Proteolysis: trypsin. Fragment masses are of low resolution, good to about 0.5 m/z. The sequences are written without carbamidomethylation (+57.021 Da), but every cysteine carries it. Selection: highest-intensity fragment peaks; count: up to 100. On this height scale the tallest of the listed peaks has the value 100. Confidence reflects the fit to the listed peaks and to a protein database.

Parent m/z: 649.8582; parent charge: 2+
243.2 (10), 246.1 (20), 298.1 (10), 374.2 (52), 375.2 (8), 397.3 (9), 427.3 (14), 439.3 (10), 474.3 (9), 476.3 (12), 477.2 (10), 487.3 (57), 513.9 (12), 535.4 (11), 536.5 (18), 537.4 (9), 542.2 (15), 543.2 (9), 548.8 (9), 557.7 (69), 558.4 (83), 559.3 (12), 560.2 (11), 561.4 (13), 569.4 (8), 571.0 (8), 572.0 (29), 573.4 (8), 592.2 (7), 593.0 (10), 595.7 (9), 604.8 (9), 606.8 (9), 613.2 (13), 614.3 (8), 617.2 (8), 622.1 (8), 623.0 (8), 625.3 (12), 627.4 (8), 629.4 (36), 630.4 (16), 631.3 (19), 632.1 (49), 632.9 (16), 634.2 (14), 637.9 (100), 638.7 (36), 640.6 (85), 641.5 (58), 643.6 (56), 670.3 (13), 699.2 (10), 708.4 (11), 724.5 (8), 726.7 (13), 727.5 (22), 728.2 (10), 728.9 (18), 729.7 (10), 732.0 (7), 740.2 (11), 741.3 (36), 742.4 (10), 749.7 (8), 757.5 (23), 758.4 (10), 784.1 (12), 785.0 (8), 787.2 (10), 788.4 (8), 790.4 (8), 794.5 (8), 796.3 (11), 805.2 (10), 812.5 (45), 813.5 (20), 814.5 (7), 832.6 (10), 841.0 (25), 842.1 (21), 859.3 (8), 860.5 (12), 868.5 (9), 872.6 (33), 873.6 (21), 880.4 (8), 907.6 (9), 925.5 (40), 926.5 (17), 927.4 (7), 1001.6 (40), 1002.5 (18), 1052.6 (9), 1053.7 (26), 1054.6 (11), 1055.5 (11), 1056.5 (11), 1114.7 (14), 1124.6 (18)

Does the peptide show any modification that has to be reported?
No modification to report.

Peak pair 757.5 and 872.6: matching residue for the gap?
The interval measures 115.1 and matches aspartate (D), residue mass 115.0.

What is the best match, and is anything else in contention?
ALLEDQAALQAR (very high)

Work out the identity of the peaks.
640.6: parent-H2O(2+), 558.4: y5, 557.7: y10(2+), 487.3: y4, 374.2: y3, 812.5: b8, 1001.6: y9, 925.5: b9, 629.4: y6, 741.3: b7, 872.6: y8, 1053.7: b10, 757.5: y7, 873.6: y8 isotope, 813.5: b8 isotope, 246.1: y2, 1124.6: b11, 1002.5: y9 isotope, 926.5: b9 isotope, 630.4: y6 isotope, 542.2: b5, 1114.7: y10, 427.3: b4, 670.3: b6, 559.3: y5 isotope, 1054.6: b10 isotope, 758.4: y7 isotope, 742.4: b7 isotope, 907.6: b9-H2O, 794.5: b8-H2O, 375.2: y3 isotope

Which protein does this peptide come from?
tRNA pseudouridine(55) synthase (CHLRE_12g506900v5, A0A2K3D2W1), residues 478 to 489.

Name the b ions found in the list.
b4, b5, b6, b7, b8, b9, b10 and b11.